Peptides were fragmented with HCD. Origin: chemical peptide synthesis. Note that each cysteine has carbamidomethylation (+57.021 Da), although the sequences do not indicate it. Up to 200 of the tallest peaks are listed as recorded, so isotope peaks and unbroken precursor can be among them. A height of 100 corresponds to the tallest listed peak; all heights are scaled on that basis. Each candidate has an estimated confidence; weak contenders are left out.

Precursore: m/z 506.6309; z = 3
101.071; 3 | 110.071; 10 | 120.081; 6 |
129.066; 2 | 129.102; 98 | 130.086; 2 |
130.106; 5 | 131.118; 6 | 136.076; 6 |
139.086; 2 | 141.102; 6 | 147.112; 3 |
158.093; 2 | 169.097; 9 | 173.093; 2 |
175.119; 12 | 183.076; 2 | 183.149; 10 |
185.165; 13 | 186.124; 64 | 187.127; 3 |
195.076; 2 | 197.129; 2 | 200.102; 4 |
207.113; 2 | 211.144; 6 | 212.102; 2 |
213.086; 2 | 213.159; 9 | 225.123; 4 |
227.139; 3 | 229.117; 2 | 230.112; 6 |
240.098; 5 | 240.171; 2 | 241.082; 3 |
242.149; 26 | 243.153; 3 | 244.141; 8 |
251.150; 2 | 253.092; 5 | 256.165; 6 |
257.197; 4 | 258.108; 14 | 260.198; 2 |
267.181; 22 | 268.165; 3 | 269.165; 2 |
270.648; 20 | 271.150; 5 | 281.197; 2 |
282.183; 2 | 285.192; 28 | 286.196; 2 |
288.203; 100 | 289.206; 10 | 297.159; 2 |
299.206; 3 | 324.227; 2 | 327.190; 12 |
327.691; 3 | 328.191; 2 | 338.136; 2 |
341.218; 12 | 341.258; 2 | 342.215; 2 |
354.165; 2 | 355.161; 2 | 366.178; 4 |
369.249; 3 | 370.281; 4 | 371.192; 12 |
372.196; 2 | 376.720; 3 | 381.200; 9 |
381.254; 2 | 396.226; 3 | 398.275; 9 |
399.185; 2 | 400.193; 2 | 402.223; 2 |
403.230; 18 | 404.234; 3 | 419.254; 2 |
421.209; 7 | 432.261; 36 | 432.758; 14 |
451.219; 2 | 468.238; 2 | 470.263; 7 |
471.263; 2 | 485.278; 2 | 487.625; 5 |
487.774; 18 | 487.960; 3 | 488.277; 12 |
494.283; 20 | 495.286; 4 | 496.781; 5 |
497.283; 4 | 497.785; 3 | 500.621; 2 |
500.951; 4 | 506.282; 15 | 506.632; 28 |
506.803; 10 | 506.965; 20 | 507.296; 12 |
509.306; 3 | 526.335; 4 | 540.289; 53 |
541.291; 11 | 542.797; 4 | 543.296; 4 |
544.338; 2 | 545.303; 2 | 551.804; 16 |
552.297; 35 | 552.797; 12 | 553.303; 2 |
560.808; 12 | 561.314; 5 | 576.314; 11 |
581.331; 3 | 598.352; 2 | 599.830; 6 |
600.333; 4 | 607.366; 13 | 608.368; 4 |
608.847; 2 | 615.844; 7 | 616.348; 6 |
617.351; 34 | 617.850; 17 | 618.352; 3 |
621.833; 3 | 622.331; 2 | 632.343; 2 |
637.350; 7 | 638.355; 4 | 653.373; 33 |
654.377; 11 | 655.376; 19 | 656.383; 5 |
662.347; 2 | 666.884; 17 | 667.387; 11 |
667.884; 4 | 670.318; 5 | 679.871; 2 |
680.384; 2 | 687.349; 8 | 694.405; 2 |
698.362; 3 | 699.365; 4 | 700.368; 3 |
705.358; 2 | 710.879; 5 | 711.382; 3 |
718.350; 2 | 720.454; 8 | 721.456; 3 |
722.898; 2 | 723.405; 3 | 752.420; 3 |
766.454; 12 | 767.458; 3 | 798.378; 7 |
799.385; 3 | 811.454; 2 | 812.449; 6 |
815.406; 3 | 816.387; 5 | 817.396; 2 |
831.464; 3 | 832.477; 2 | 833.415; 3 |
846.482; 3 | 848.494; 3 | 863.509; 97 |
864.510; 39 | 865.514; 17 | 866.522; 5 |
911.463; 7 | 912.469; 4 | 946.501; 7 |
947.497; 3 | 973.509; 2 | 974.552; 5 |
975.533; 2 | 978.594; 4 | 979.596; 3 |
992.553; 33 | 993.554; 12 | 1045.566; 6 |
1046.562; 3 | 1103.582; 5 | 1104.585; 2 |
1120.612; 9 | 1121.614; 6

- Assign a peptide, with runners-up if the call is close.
  1) GKVLQEPLLHDIR (prob. 99%)

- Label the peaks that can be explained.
  imm(Q) 101.071, imm(H) 110.071, y_1-NH3 158.093, b_2-NH3 169.097, y_1 175.119, PL-CO internal 183.149, VL-CO internal 185.165, b_2 186.124, b_2 isotope 187.127, PL internal 211.144, VL internal 213.159, DI internal 229.117, QE-CO internal 230.112, QE-H2O internal 240.098, LQ internal 242.149, LQ internal isotope 243.153, LH internal 251.150, HD internal 253.092, a_3 257.197, QE internal 258.108, b_3-H2O 267.181, b_3-NH3 268.165, y_4++ 270.648, y_4++ isotope 271.150, b_3 285.192, b_3 isotope 286.196, y_2 288.203, y_2 isotope 289.206, PLL internal 324.227, y_5++ 327.190, y_5++ isotope 327.691, y_5++ 2nd isotope 328.191, VLQ internal 341.218, QEP internal 355.161, LHD internal 366.178, a_4 370.281, LQE internal 371.192, LQE internal isotope 372.196, b_7++ 376.720, b_4 398.275, y_3 403.230, y_3 isotope 404.234, y_7++ 432.261, y_7++ isotope 432.758, VLQE internal 470.263, VLQE internal isotope 471.263, y_12+++ 487.625, y_8-H2O++ 487.774, y_12+++ isotope 487.960, y_8-H2O++ isotope 488.277, y_8++ 496.781, y_8++ isotope 497.283, y_8++ 2nd isotope 497.785, p-NH3+++ 500.951, p+++ 506.632, p+++ isotope 506.965, p+++ 2nd isotope 507.296, b_5-NH3 509.306, b_5 526.335, y_4 540.289, y_4 isotope 541.291, y_9-H2O++ 551.804, y_9-NH3++ 552.297, y_9-NH3++ isotope 552.797, y_9-NH3++ 2nd isotope 553.303, y_9++ 560.808, y_9++ isotope 561.314, PLLHD internal 576.314, b_11++ 615.844, b_11++ isotope 616.348, y_10++ 617.351, y_10++ isotope 617.850, y_10++ 2nd isotope 618.352, y_5 653.373, y_5 isotope 654.377, b_6 655.376, b_6 isotope 656.383, y_11++ 666.884, y_11++ isotope 667.387, y_11++ 2nd isotope 667.884, y_6 766.454, y_6 isotope 767.458, y_7-NH3 846.482, b_8-NH3 848.494, y_7 863.509, y_7 isotope 864.510, y_7 2nd isotope 865.514, y_7 3rd isotope 866.522, y_8-NH3 975.533, b_9 978.594, b_9 isotope 979.596, y_8 992.553, y_8 isotope 993.554, y_9-NH3 1103.582, y_9-NH3 isotope 1104.585, y_9 1120.612, y_9 isotope 1121.614